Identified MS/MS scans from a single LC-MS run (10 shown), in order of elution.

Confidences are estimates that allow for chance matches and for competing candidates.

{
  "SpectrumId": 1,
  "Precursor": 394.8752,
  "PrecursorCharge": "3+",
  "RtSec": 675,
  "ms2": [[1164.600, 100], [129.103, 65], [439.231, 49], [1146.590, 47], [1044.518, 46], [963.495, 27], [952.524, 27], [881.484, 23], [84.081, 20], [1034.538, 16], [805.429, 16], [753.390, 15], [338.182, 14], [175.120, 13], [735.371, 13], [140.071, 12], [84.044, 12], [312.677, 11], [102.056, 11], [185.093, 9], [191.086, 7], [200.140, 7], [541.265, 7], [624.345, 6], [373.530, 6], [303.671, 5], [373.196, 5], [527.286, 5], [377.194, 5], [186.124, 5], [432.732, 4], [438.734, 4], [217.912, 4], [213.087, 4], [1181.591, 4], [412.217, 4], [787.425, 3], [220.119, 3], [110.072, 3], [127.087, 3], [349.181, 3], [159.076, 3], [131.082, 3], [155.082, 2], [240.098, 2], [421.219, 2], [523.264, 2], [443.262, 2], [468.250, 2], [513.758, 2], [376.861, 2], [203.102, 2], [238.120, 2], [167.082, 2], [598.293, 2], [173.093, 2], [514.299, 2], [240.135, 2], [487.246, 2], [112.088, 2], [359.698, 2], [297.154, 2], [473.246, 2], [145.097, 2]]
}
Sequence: ETAKEGKTYR
P(correct): 0.99
Modifications: none | Molecular formula: C50H83N15O18 | Calculated mass: 1181.6041 Da | Explained intensity: 38% | Protein match: Zinc finger protein 362 (ZNF362, Q5T0B9)
Identified fragments:
y3: 439.231
y8: 952.524
y7: 881.484
imm. K-NH3: 84.081
y6: 753.390
y2: 338.182
y1: 175.120
y6-H2O: 735.371
imm. E-H2O: 84.044
y5²⁺: 312.677
a1: 102.056
b5-H2O: 541.265
y5: 624.345
y5-H2O²⁺: 303.671
y9²⁺: 527.286
y6²⁺: 377.194
y7-NH3²⁺: 432.732
b2-H2O: 213.087
b4-H2O: 412.217
y3²⁺: 220.119
y3-H2O: 421.219
int KEGK: 443.262
y8-NH3²⁺: 468.250
a2: 203.102
imm. R-NH3: 112.088

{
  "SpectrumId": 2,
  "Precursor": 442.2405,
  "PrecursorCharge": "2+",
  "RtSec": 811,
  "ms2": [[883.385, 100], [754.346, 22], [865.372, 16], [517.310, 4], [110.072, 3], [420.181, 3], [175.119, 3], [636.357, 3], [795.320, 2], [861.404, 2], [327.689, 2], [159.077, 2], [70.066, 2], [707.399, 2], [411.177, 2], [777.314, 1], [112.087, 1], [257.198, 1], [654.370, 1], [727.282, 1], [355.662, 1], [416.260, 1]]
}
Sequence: SAAHTVAAR
P(correct): 0.90
Modifications: none | Molecular formula: C36H62N14O12 | Calculated mass: 882.4672 Da | Explained intensity: 12% | Protein match: Patatin-like phospholipase domain-containing protein 6 (PNPLA6, Q8IY17)
Identified fragments:
y5: 517.310
imm. H: 110.072
y1: 175.119
y6-H2O: 636.357
y6²⁺: 327.689
b2: 159.077
y7-H2O: 707.399
imm. R-NH3: 112.087
y6: 654.370
y4: 416.260

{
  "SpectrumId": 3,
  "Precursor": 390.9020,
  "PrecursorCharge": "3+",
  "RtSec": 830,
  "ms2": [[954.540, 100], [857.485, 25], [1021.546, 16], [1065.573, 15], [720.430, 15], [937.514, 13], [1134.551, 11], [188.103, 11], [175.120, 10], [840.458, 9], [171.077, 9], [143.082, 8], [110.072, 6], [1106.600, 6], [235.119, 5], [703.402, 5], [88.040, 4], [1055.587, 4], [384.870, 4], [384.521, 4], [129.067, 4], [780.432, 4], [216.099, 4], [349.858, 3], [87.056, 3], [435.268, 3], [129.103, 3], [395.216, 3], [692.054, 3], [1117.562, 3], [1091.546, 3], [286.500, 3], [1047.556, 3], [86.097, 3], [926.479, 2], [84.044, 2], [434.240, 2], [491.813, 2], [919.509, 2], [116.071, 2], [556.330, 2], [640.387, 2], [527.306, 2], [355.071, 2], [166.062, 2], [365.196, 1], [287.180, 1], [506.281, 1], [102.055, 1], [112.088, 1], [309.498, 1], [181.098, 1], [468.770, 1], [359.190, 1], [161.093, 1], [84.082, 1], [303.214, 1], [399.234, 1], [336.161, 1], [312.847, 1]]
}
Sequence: STITKIHSKR
P(correct): 0.90
Modifications: none | Molecular formula: C50H91N17O15 | Calculated mass: 1169.6881 Da | Explained intensity: 11% | Protein match: Selenocysteine insertion sequence-binding protein 2-like (SECISBP2L, Q93073)
Identified fragments:
y1: 175.120
b2-H2O: 171.077
imm. H: 110.072
y7²⁺: 435.268
imm. L/I: 86.097
y8²⁺: 491.813
y5: 640.387
y4: 527.306
imm. R-NH3: 112.088
a2: 161.093
imm. K-NH3: 84.082
y2: 303.214
Looks chimeric with: NTPHFNRKR, charge 3, m/z 390.55; its peaks: b2 216.099, y5 720.430, y6 857.485, y7 954.540, y8 1055.587

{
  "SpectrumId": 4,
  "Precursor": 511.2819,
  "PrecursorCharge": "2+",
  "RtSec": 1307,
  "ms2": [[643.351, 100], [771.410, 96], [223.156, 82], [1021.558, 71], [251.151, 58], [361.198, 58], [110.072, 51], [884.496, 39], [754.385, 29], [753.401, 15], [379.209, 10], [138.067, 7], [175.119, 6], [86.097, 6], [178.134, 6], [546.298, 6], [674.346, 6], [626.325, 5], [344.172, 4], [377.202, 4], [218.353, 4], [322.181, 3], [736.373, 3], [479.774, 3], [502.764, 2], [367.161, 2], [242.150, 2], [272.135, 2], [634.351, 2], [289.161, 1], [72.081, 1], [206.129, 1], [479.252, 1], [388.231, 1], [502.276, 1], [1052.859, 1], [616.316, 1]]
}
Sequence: HIQPGTVNR
P(correct): 0.99
Modifications: none | Molecular formula: C43H72N16O13 | Calculated mass: 1020.5465 Da | Explained intensity: 94% | Protein match: Transcriptional repressor p66-beta (GATAD2B, Q8WXI9)
Identified fragments:
y6: 643.351
y7: 771.410
a2: 223.156
parent: 1021.558
b2: 251.151
b3-H2O: 361.198
imm. H: 110.072
y8: 884.496
y7-NH3: 754.385
y7-H2O: 753.401
b3: 379.209
y1: 175.119
imm. L/I: 86.097
y5: 546.298
y6-NH3: 626.325
y7-H2O²⁺: 377.202
y6²⁺: 322.181
parent-NH3²⁺: 502.764
int IQ: 242.150
y2-NH3: 272.135
y2: 289.161
imm. V: 72.081
y3: 388.231
parent-H2O²⁺: 502.276
b6-H2O: 616.316

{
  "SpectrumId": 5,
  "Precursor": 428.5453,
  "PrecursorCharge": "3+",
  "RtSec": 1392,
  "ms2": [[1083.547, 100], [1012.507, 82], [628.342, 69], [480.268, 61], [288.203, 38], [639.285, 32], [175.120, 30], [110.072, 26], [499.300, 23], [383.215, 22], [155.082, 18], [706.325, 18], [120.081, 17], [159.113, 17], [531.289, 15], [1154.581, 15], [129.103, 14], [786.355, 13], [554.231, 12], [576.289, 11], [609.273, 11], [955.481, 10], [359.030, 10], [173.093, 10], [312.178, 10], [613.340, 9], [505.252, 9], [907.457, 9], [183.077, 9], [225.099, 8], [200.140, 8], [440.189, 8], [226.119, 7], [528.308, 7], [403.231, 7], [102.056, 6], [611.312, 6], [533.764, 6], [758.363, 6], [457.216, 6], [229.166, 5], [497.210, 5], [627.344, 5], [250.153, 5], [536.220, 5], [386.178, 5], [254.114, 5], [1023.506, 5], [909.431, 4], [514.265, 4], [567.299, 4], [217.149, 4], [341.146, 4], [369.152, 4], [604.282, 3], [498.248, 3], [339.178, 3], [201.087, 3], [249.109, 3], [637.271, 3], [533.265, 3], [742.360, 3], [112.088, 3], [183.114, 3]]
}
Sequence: EAAGGRDFPAHR
P(correct): 0.99
Modifications: none | Molecular formula: C54H82N20O17 | Calculated mass: 1282.6167 Da | Explained intensity: 53% | Protein match: Kelch-like protein 21 (KLHL21, Q9UJP4)
Identified fragments:
y10: 1083.547
y9: 1012.507
y4: 480.268
b7-H2O: 639.285
y1: 175.120
imm. H: 110.072
y3: 383.215
imm. F: 120.081
y11: 1154.581
b8-H2O: 786.355
y8: 955.481
a2: 173.093
y2: 312.178
b2-H2O: 183.077
a1: 102.056
y10-NH3²⁺: 533.764
int GGRD: 386.178
b3-H2O: 254.114
y9-NH3²⁺: 498.248
b2: 201.087
y10-H2O²⁺: 533.265
y6: 742.360
imm. R-NH3: 112.088

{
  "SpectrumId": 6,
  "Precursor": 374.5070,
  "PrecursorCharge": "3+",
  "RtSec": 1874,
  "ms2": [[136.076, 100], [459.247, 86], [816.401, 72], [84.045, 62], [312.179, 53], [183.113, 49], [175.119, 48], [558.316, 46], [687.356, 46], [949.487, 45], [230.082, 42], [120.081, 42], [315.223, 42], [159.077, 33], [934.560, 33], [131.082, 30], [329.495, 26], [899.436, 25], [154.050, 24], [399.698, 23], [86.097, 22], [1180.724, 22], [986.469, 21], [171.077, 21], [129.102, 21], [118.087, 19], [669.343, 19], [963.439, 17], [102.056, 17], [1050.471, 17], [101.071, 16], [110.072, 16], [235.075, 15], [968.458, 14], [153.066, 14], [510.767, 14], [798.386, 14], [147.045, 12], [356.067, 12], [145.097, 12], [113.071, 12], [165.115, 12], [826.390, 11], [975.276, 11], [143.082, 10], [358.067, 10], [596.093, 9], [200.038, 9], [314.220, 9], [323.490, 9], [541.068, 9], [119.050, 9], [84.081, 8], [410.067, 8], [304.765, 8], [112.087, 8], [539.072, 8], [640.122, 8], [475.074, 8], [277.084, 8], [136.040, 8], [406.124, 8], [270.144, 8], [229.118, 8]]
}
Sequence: ASM[Oxidation]EEVFHR
P(correct): 0.99
Modifications: oxidation on M3 | Molecular formula: C47H72N14O16S | Calculated mass: 1120.4971 Da | Explained intensity: 47% | Protein match: Guanine nucleotide exchange factor DBS (MCF2L, O15068)
Identified fragments:
y3: 459.247
y6: 816.401
imm. E-H2O: 84.045
y2: 312.179
y1: 175.119
y4: 558.316
y5: 687.356
imm. F: 120.081
b2: 159.077
a2: 131.082
y7-CH4SO: 899.436
y6-H2O²⁺: 399.698
y8-CH4SO: 986.469
y5-H2O: 669.343
y7: 963.439
imm. E: 102.056
y8: 1050.471
imm. H: 110.072
y6-H2O: 798.386
imm. R-NH3: 112.087

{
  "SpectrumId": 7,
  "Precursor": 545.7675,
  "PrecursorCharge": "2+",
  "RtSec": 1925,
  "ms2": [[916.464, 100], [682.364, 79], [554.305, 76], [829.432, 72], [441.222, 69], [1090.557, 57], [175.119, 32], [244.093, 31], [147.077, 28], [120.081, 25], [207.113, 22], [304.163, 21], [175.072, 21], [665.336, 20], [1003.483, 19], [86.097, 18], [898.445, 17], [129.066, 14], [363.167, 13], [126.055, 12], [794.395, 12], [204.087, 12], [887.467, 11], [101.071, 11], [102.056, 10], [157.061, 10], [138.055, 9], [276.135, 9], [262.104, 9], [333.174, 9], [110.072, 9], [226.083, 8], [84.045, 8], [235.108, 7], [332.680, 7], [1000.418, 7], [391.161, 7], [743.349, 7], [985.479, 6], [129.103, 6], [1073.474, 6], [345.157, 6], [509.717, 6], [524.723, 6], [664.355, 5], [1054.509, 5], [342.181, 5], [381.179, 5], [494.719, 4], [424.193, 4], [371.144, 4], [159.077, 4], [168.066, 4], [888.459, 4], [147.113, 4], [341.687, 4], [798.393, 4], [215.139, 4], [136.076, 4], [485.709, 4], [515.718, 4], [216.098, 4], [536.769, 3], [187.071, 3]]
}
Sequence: SSSFQIHER
P(correct): 0.99
Modifications: none | Molecular formula: C46H71N15O16 | Calculated mass: 1089.5203 Da | Explained intensity: 75% | Protein match: Zinc finger protein 426 (ZNF426, Q9BUY5)
Identified fragments:
y7: 916.464
y5: 682.364
y4: 554.305
y6: 829.432
y3: 441.222
y1: 175.119
b3-H2O: 244.093
a2: 147.077
imm. F: 120.081
int SF-CO: 207.113
y2: 304.163
b2: 175.072
y5-NH3: 665.336
imm. L/I: 86.097
y7-H2O: 898.445
int SFQ: 363.167
imm. Q: 101.071
imm. E: 102.056
b2-H2O: 157.061
int FQ: 276.135
b3: 262.104
y5-NH3²⁺: 333.174
imm. H: 110.072
imm. E-H2O: 84.045
int SF: 235.108
y5-H2O²⁺: 332.680
b4-H2O: 391.161
y8-H2O: 985.479
int SFQ-H2O: 345.157
y5-H2O: 664.355
y3-NH3: 424.193
y5²⁺: 341.687
parent-H2O²⁺: 536.769

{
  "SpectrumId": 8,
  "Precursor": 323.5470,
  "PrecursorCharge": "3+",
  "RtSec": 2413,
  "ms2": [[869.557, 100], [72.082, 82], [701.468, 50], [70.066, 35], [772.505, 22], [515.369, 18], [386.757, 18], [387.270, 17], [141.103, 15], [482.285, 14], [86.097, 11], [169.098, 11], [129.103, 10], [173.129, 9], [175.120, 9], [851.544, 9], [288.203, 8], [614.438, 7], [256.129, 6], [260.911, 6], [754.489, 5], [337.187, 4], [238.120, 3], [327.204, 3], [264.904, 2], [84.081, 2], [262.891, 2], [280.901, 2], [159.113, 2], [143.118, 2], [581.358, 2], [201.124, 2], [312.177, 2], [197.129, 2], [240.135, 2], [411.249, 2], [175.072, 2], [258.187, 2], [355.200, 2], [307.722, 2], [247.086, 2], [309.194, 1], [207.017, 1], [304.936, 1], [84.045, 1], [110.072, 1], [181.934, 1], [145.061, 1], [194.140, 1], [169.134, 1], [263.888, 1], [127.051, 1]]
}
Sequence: VPASVKVLR
P(correct): 0.99
Modifications: none | Molecular formula: C44H81N13O11 | Calculated mass: 967.6179 Da | Explained intensity: 85% | Protein match: PH-interacting protein (PHIP, Q8WWQ0)
Identified fragments:
y8: 869.557
imm. V: 72.082
y6: 701.468
imm. P: 70.066
y7: 772.505
y4: 515.369
y7²⁺: 386.757
y3: 387.270
int PA-CO: 141.103
imm. L/I: 86.097
int PA: 169.098
y1: 175.120
y8-H2O: 851.544
y2: 288.203
y5: 614.438
int PAS: 256.129
y7-H2O: 754.489
b4-H2O: 337.187
int PAS-H2O: 238.120
a4: 327.204
imm. K-NH3: 84.081
b2: 197.129
y4²⁺: 258.187
b4: 355.200
y5²⁺: 307.722
y3²⁺: 194.140
a2: 169.134

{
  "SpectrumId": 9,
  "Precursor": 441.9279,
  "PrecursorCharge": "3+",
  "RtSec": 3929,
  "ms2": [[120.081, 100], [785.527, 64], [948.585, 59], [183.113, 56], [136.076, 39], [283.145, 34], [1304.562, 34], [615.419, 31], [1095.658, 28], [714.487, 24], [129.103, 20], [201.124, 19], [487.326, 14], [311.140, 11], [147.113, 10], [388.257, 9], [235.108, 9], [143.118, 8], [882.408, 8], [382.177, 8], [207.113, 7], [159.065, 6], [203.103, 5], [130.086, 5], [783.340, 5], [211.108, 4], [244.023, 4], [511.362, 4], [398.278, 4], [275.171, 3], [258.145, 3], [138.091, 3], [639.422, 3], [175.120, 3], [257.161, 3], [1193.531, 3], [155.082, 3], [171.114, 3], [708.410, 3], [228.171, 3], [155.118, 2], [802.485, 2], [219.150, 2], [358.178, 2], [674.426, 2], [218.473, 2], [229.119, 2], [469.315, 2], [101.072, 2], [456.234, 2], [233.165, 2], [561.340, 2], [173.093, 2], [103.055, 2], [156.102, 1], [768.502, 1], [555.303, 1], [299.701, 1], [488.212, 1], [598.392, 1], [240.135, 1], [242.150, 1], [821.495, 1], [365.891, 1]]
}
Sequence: EVFYAVKVLQK
P(correct): 0.99
Modifications: none | Molecular formula: C64H102N14O16 | Calculated mass: 1322.7598 Da | Explained intensity: 77% | Protein match: Serine/threonine-protein kinase Sgk1 (SGK1, O00141)
Identified fragments:
imm. F: 120.081
y7: 785.527
y8: 948.585
imm. Y: 136.076
int FY-CO: 283.145
y5: 615.419
y9: 1095.658
y6: 714.487
y1-H2O: 129.103
a2: 201.124
y4: 487.326
int FY: 311.140
y1: 147.113
y3: 388.257
int YA: 235.108
int AV-CO: 143.118
int FYA: 382.177
int YA-CO: 207.113
y1-NH3: 130.086
b2-H2O: 211.108
int AVKV: 398.278
y2: 275.171
y2-NH3: 258.145
y2²⁺: 138.091
y2-H2O: 257.161
int AV: 171.114
int VK: 228.171
b3-H2O: 358.178
b2: 229.119
y4-H2O: 469.315
imm. Q: 101.072
y7-NH3: 768.502
y5-NH3²⁺: 299.701
y5-NH3: 598.392
int LQ: 242.150
y9³⁺: 365.891

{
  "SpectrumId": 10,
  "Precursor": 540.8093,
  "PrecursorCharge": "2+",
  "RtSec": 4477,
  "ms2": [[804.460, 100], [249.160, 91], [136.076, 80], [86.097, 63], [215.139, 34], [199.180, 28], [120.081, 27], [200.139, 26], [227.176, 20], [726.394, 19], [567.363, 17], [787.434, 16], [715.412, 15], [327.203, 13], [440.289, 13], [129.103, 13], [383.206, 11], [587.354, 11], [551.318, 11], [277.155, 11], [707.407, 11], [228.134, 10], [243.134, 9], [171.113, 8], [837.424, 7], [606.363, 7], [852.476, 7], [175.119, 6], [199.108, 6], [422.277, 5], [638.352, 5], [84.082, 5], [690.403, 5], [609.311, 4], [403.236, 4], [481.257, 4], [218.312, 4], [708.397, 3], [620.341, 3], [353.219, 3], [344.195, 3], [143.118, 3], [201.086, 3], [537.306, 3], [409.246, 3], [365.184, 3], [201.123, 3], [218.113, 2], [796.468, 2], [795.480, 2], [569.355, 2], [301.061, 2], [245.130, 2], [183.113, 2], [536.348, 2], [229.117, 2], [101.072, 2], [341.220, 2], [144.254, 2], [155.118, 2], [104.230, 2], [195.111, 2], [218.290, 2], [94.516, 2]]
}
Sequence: YLPTKLFQA
P(correct): 0.95
Modifications: none | Molecular formula: C53H81N11O13 | Calculated mass: 1079.6015 Da | Explained intensity: 62% | Protein match: Phosphorylase b kinase regulatory subunit alpha, skeletal muscle isoform (PHKA1, P46020)
Identified fragments:
y7: 804.460
a2: 249.160
imm. Y: 136.076
imm. L/I: 86.097
imm. F: 120.081
y7-NH3: 787.434
int PTKLFQ: 715.412
int PTK: 327.203
int LPTK: 440.289
int PTKLF: 587.354
b2: 277.155
y6: 707.407
int PT-CO: 171.113
y5: 606.363
int PT: 199.108
imm. K-NH3: 84.082
y2-NH3: 201.086
y3: 365.184
y2: 218.113
imm. Q: 101.072

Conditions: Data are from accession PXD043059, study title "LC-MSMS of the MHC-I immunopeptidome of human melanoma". Organism: Homo sapiens. Sample details: extract: MHC class I immunoprecipitated peptides. Note that the peptides were measured with no protease digestion. The instrument in this experiment was orbitrap.